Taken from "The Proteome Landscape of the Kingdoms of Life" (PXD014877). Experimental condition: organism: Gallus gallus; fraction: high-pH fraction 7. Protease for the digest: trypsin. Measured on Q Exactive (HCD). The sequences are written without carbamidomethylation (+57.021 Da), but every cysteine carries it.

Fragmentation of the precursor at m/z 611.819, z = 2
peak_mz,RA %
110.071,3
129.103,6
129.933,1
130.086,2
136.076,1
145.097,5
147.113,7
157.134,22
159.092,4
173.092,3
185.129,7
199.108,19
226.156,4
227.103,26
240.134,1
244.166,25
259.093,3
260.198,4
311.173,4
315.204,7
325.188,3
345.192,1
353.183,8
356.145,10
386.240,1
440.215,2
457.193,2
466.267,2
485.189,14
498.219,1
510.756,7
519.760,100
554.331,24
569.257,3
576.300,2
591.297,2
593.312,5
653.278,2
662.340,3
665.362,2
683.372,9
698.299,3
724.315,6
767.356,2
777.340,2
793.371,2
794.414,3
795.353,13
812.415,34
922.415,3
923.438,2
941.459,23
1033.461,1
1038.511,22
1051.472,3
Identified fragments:
  147.113 y_1+ +K
  244.166 y_2+ +P
  315.204 y_3+ +A
  386.240 y_4+ +A
  554.331 y_6+ +PA
  683.372 y_7+ +E
  812.415 y_8+ +E
  941.459 y_9+ +E
  1038.511 y_10+ +P
  519.760 y_10++
  576.300 y_11++ +L
  185.129 b_2+ +AL
  129.103 y_1-H2O+
  130.086 y_1-NH3+
  226.156 y_2-H2O+
  665.362 y_7-H2O+
  510.756 y_10-H2O++
  157.134 a_2+
  199.108 int(PE-CO)
  227.103 int(PE)
  240.134 int(PAA)
  259.093 int(EE)
  311.173 int(PAAA)
  356.145 int(PEE)
  485.189 int(PEEE)
  653.278 int(PEEEPA)
Interpretation: ALPEEEPAAAPK (confidence 99%)
Modifications: none | Bonds covered: 10 of 11 | Order not shown by the fragments: P7-A8